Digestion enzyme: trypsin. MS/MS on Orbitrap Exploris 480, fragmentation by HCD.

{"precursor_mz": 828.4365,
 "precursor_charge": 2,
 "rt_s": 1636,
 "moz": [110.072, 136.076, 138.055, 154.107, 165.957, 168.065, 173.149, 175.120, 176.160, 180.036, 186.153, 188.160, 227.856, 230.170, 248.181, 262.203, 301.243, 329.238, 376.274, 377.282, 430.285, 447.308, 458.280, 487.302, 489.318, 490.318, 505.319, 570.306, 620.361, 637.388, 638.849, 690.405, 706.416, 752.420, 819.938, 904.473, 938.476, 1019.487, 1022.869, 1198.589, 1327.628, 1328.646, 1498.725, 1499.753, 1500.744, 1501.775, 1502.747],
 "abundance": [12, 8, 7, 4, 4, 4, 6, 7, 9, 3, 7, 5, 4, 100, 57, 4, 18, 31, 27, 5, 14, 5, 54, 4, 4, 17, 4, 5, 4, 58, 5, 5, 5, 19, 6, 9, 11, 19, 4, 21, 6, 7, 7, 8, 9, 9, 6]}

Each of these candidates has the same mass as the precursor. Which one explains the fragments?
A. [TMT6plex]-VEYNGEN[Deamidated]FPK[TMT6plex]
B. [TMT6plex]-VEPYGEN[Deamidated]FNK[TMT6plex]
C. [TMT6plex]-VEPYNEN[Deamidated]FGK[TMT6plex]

B
Per candidate, the matched b and y ions number 5 for A, 11 for B and 6 for C.

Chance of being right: 0.99
Assignments:
whole tag	230.17
y3	637.39
b2	458.28
b1	329.24
y1	376.27
y8	1198.59
b7	1019.49
y4	752.42
a1	301.24
y2	490.32
a2	430.29
y6	938.48
b6	904.47
immonium Y	136.08
y9	1327.63
precursor-NH3^2	819.94
y3-NH3	620.36